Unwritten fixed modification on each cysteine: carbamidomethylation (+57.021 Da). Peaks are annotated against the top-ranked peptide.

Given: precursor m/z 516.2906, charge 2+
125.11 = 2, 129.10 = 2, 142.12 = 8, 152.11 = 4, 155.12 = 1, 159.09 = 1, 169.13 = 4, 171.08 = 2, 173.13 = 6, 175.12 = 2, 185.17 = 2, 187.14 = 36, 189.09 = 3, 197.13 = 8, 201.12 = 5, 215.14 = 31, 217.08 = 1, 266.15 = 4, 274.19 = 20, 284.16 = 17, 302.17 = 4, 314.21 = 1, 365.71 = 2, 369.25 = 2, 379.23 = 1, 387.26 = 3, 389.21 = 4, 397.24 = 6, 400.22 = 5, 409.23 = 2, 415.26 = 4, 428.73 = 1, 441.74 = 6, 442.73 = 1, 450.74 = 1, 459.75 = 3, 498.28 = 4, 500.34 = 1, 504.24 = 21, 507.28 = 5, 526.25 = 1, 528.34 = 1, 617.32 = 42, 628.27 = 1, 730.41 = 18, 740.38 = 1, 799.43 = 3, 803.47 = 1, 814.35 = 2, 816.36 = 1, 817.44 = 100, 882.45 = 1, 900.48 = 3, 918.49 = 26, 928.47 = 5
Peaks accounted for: TS-H2O internal (171.08), SL-CO internal (173.13), y1 (175.12), a2 (187.14), TS internal (189.09), b2-H2O (197.13), SL internal (201.12), b2 (215.14), y2 (274.19), b3-H2O (284.16), b3 (302.17), SLL internal (314.21), y6++ (365.71), a4 (387.26), y3 (389.21), b4-H2O (397.24), y7-H2O++ (400.22), y7++ (409.23), b4 (415.26), y8-H2O++ (450.74), y8++ (459.75), a5 (500.34), y4 (504.24), p-H2O++ (507.28), b5 (528.34), y5 (617.32), y6 (730.41), b7-H2O (740.38), y7-H2O (799.43), y7 (817.44), y8-H2O (900.48), y8 (918.49)
Rank 1: LTSLLDDVR
Certainty: 0.99
Calculated monoisotopic mass: 1030.5659 Da
Matched intensity: 87%
Cleavages seen: 8 of 8
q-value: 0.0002
From protein: Pre-mRNA-splicing factor sap61 (sap61, O59706)
Position in protein: 305-313
Measured neutral mass: 1030.567 Da

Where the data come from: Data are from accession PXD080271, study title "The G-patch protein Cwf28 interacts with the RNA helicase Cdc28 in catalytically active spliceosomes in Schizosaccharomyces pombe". The analysed material came from Schizosaccharomyces pombe. Sample details: strain: h- cwf28-TAP::KanMX4; genotype: Cwf28 C-terminally TAP-tagged; material: tandem affinity purification eluate from cells; treatment: bait: Cwf28-TAP; medium: YE + 5S, 32 °C; extract: tandem affinity purification, tryptic digest. Proteolysis: trypsin. Instrument: LTQ Orbitrap Elite; fragmentation: HCD.